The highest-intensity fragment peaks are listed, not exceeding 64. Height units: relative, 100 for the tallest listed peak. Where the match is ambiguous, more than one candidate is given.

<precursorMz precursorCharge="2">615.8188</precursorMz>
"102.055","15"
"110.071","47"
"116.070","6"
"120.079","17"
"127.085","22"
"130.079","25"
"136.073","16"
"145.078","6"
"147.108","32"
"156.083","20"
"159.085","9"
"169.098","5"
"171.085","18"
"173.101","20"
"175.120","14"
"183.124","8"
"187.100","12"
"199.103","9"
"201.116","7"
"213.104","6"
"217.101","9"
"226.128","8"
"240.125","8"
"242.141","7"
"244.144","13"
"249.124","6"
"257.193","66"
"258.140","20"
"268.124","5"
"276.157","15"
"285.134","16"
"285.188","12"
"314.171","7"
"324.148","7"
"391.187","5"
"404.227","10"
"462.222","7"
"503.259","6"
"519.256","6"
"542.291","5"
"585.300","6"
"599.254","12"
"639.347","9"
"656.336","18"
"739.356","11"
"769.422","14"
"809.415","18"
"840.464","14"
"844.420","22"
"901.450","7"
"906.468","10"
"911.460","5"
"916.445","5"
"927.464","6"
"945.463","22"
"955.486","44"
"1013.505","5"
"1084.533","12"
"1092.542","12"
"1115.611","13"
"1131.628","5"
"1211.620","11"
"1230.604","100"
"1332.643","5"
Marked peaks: 276.157 is y2 +EK, 391.187 is y3 +D, 462.222 is y4 +A, 1115.611 is y10, 585.300 is b5, 656.336 is b6 +A, 769.422 is b7 +I, 840.464 is b8 +A, 955.486 is b9 +D, 1084.533 is b10 +E, 244.144 is a2, 102.055 is imm E
Shortlist:
- DREAIAIADEK [0.99]
PTMs: none
Formula: C51H87N15O20
Matched intensity: 19%
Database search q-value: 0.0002
Stretches of unproven order: R2-I5

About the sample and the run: Digestion enzyme: trypsin.